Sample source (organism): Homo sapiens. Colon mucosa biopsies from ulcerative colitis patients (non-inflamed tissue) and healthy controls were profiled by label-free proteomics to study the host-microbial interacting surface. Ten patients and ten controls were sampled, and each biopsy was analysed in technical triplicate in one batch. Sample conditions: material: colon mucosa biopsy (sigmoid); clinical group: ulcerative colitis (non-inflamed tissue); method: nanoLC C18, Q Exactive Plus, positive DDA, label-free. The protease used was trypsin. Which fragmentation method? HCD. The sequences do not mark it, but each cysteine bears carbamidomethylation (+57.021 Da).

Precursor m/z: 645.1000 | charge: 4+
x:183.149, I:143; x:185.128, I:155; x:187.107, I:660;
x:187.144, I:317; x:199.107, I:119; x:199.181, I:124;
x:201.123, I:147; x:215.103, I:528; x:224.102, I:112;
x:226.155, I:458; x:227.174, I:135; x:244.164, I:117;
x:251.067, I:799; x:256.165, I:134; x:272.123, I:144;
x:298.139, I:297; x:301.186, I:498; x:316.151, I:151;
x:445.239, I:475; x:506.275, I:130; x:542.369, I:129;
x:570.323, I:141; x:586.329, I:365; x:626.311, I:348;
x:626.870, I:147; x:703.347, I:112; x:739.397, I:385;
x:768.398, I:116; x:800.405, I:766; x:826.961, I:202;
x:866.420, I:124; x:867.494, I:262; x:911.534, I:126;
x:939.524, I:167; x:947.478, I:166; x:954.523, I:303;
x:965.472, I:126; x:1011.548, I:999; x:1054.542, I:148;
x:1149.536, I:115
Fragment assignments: y2-H2O = 226.155, y2 = 244.164, b3 = 272.123, internal PEA = 298.139, y3 = 301.186, internal DVT = 316.151, y10²⁺ = 506.275, y5 = 542.369, y11²⁺ = 570.323, internal PKVEGD = 626.311, y12²⁺ = 626.870, y15-H2O²⁺ = 768.398, y18²⁺ = 939.524, y9 = 954.523, y10 = 1011.548
Rank 1: GDVDVTLPKVEGDLKGPEADIKGPK, 0.90
Chemical formula: C113H189N29O39
Monoisotopic mass: 2576.3697 Da
Organism: Homo sapiens
Order not shown by the fragments: G1-V3, D4-L7, P8-D13, P17-D20, I21-K22, P24-K25